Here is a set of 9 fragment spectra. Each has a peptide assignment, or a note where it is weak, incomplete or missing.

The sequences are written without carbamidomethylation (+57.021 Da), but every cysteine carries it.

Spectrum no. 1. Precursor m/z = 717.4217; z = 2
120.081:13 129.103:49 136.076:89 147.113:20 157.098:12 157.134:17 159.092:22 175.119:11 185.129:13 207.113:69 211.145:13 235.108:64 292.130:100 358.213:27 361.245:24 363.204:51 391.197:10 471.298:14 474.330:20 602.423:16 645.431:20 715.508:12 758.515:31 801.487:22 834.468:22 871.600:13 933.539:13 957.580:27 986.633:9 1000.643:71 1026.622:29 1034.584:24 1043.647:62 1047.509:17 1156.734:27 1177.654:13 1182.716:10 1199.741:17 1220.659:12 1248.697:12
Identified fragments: y1 (147.113), y3 (361.245), y4 (474.330), y5 (645.431), y6 (758.515), y7 (871.600), y8 (986.633), y9 (1043.647), y11 (1199.741), b2 (235.108), b3 (292.130), b4 (391.197), y1-H2O (129.103), y9-NH3 (1026.622), y11-NH3 (1182.716), a2 (207.113), a4 (363.204), internal GV (157.098), immonium Y (136.076)
Peptide: YAGVGDIIK(carb)ITIK 0.90
PTMs: carbamylation on K9
Mass error: -0.1 ppm
Intensity explained: 63%

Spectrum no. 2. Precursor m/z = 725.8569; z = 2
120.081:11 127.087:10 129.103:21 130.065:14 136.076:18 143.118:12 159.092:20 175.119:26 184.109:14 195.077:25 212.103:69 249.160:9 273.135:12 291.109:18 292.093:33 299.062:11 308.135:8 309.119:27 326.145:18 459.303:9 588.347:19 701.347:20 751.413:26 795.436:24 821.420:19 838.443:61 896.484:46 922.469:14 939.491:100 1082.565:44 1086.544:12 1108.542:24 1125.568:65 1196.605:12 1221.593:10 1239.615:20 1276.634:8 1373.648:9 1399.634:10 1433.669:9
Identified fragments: y1 (175.119), y3 (459.303), y4 (588.347), y5 (751.413), y6 (838.443), y7 (939.491), y8 (1125.568), y9 (1239.615), b2 (212.103), b3 (326.145), y6-NH3 (821.420), y7-NH3 (922.469), y8-NH3 (1108.542), y9-H2O (1221.593), b2-NH3 (195.077), b3-H2O (308.135), b3-NH3 (309.119), a2 (184.109), immonium Y (136.076), immonium W (159.092)
Peptide: NPNWTSYEK(carb)LR 0.90
PTMs: carbamylation on K9
Mass error: -0.6 ppm
Intensity explained: 63%

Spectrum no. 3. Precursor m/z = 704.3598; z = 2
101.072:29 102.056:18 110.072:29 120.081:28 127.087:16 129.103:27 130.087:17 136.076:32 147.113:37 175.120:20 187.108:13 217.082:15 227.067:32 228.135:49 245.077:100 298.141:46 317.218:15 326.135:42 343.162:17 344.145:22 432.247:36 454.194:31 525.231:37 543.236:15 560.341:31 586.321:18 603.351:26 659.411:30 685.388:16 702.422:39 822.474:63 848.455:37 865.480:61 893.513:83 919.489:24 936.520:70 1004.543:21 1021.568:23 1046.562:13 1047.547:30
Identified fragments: y1 (147.113), y3 (317.218), y4 (432.247), y5 (603.351), y6 (702.422), y7 (865.480), y8 (936.520), b2 (245.077), b3 (344.145), b5 (543.236), y1-H2O (129.103), y1-NH3 (130.087), y5-NH3 (586.321), y6-NH3 (685.388), y7-NH3 (848.455), y8-NH3 (919.489), y9-H2O (1046.562), y9-NH3 (1047.547), b2-H2O (227.067), b3-H2O (326.135), b4-H2O (454.194), b5-H2O (525.231), a1 (102.056), a2 (217.082), internal VQ (228.135), internal DVQ (343.162), immonium Q (101.072), immonium Y (136.076)
Peptide: EDVQAYVK(carb)DAVK 0.90
PTMs: carbamylation on K8
Mass error: +0.6 ppm
Intensity explained: 69%

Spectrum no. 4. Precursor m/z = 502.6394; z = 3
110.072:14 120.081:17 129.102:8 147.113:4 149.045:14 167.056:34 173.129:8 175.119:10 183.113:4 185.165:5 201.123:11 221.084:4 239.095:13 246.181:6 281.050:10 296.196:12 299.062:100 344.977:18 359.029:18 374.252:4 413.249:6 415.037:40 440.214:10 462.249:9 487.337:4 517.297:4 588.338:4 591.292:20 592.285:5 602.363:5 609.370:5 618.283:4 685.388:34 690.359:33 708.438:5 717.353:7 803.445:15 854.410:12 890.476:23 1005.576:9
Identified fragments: y1 (147.113), y2 (246.181), y5 (517.297), y6 (588.338), y7 (685.388), b4 (413.249), b6 (609.370), b7 (708.438), y1-H2O (129.102)
Peptide: (carb)-VAKAPVVIPAGVDVK 0.20 or VAK(carb)APVVIPAGVDVK 0.15 or another sequence or form 0.65

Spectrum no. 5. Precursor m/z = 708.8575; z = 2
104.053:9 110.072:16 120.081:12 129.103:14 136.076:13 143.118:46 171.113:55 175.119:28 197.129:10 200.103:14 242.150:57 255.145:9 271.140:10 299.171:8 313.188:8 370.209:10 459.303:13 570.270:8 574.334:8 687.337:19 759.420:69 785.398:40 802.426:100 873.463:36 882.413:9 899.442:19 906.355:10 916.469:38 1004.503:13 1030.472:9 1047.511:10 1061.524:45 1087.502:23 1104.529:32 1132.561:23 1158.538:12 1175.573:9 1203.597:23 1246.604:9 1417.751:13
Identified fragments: y1 (175.119), y3 (459.303), y4 (574.334), y6 (802.426), y7 (916.469), y8 (1047.511), y9 (1104.529), y10 (1175.573), y11 (1246.604), b2 (171.113), b3 (242.150), b4 (313.188), b5 (370.209), y6-NH3 (785.398), y7-NH3 (899.442), y9-NH3 (1087.502), y10-NH3 (1158.538), a2 (143.118), internal AAG (200.103), internal VAAG (299.171), immonium M (104.053)
Peptide: AVAAGMNPMDLK(carb)R 0.90
PTMs: carbamylation on K12
Mass error: -0.6 ppm
Intensity explained: 60%

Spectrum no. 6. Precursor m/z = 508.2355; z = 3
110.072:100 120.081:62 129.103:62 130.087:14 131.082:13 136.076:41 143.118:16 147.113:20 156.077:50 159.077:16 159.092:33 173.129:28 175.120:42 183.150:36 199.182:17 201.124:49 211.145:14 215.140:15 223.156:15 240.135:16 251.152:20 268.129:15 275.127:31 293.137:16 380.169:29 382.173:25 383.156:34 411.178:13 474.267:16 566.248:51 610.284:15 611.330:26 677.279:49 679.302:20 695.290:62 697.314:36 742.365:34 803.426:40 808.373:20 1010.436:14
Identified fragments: y1 (156.077), y2 (293.137), y3 (380.169), y4 (566.248), y5 (695.290), y6 (808.373), y8 (1010.436), y2-H2O (275.127), y5-H2O (677.279), b3-NH3 (268.129), b4-H2O (382.173), b4-NH3 (383.156), b6-H2O (610.284), b7-H2O (697.314), internal SI-CO (173.129), internal SI (201.124), internal WSH (411.178), immonium H (110.072), immonium W (159.092)
Peptide: QGVDLN(deam)SIEWSHH 0.95
PTMs: deamidation on N6
Mass error: -0.1 ppm
Intensity explained: 55%

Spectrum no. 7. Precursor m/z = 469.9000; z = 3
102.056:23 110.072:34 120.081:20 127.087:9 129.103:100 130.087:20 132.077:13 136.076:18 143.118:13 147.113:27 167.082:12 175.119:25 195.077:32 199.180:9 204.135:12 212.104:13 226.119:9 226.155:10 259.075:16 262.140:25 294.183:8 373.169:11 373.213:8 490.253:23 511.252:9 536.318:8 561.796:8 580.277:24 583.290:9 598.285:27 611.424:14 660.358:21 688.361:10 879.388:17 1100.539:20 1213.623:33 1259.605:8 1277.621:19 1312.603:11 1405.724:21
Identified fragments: y1 (147.113), y2 (294.183), y4 (536.318), y10^2 (583.290), y1-H2O (129.103), y1-NH3 (130.087), immonium E (102.056), immonium F (120.081)
Peptide: NQGDKEAEAK(carb)FK 0.40 or another sequence or form 0.60

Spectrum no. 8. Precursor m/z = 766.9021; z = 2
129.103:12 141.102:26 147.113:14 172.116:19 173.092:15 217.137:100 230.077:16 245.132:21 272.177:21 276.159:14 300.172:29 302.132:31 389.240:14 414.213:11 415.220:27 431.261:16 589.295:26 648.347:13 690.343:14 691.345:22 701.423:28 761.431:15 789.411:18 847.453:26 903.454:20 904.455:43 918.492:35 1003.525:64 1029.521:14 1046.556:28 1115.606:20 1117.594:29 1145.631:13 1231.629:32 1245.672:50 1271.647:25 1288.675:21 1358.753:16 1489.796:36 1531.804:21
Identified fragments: y1 (147.113), y4 (431.261), y8 (847.453), y9 (918.492), y10 (1046.556), y11 (1117.594), y12 (1231.629), b2 (300.172), b3 (414.213), y1-H2O (129.103), y8-H2O^2 (415.220), y10-NH3 (1029.521), a2 (272.177)
Peptide: LWNAQASSEINLGK as its M+2 isotope 0.99
PTMs: none
Intensity explained: 29%

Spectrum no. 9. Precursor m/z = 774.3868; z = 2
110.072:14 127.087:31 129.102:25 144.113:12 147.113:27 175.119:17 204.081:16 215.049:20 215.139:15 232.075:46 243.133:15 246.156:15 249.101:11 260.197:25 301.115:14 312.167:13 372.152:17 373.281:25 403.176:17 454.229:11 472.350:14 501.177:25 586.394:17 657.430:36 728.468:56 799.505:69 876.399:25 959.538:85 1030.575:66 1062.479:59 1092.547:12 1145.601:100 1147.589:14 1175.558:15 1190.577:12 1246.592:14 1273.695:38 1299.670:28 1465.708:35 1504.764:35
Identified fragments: y1 (147.113), y2 (260.197), y3 (373.281), y4 (472.350), y5 (586.394), y6 (657.430), y7 (728.468), y8 (799.505), y9 (959.538), y10 (1030.575), y11 (1145.601), b2 (232.075), b3 (403.176), y1-H2O (129.102), y12-NH3 (1299.670), b4-NH3 (501.177), a2 (204.081)
Peptide: ACK(carb)DACAAANVLLK 0.90
PTMs: carbamylation on K3
Mass error: -0.3 ppm
Intensity explained: 59%

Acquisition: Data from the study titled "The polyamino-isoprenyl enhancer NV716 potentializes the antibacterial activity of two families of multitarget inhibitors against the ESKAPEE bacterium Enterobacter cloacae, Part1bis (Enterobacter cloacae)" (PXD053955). The sample under study is from Enterobacter cloacae. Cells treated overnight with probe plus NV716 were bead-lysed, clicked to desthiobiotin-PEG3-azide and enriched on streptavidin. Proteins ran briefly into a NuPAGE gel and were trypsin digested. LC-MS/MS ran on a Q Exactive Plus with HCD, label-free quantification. The digest was prepared with trypsin. Run on Q Exactive Plus. Note that fragments of known charge are reported as if singly charged.